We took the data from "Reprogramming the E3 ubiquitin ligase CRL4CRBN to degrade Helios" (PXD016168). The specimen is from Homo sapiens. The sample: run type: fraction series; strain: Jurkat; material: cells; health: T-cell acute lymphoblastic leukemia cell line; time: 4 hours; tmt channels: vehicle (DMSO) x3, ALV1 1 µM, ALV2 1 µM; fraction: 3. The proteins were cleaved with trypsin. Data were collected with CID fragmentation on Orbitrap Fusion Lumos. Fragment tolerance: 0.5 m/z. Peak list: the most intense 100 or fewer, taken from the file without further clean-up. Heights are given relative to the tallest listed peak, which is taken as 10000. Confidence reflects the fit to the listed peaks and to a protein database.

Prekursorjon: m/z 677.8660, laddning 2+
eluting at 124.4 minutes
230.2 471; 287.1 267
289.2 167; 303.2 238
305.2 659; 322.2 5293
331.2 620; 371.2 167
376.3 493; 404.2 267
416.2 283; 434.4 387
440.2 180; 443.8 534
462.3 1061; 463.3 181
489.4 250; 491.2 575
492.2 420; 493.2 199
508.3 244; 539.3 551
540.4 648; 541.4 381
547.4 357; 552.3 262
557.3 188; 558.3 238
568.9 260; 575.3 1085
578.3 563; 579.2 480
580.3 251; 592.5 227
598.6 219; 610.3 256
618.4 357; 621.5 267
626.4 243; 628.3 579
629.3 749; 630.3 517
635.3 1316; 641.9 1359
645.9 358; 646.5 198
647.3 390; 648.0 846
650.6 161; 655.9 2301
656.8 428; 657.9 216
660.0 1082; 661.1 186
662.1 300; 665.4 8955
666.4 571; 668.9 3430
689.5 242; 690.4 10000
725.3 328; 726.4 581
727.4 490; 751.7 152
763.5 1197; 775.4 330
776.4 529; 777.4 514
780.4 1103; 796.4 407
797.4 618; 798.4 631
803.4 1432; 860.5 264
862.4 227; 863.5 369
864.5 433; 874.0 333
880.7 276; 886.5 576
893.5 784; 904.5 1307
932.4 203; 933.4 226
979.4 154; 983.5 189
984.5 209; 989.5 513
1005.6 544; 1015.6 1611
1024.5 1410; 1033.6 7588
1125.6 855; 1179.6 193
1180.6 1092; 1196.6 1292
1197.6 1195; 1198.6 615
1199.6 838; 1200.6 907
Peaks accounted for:
| m/z | ion |
|---|---|
| 322.2 | y2+ |
| 552.3 | y4+ |
| 665.4 | y5+ |
| 780.4 | y6+ |
| 893.5 | y7+ |
| 1024.5 | y8+ |
| 331.2 | b1+ |
| 462.3 | b2+ |
| 575.3 | b3+ |
| 690.4 | b4+ |
| 803.4 | b5+ |
| 904.5 | b6+ |
| 1033.6 | b7+ |
| 1180.6 | b8+ |
| 305.2 | y2-NH3+ |
| 763.5 | y6-NH3+ |
| 886.5 | b6-H2O+ |
| 1015.6 | b7-H2O+ |
| 303.2 | a1+ |
| 547.4 | a3+ |
| 1005.6 | a7+ |
| 668.9 | precursor-H2O++ |
| 463.3 | b2+ 13C |
| 666.4 | y5+ 13C |
Call: [TMT6plex]-TMIDLTEFR, very high, 99%
Modifications: a TMT 6/10/11-plex tag on the N-terminus | Precursor mass error: +0.7 ppm | Explained intensity: 59% | Source protein: Centrosomal protein of 290 kDa (CEP290, O15078) | Residues: 513-521 | Observed mass: 1353.717 Da | Order not fixed by the main ion series: none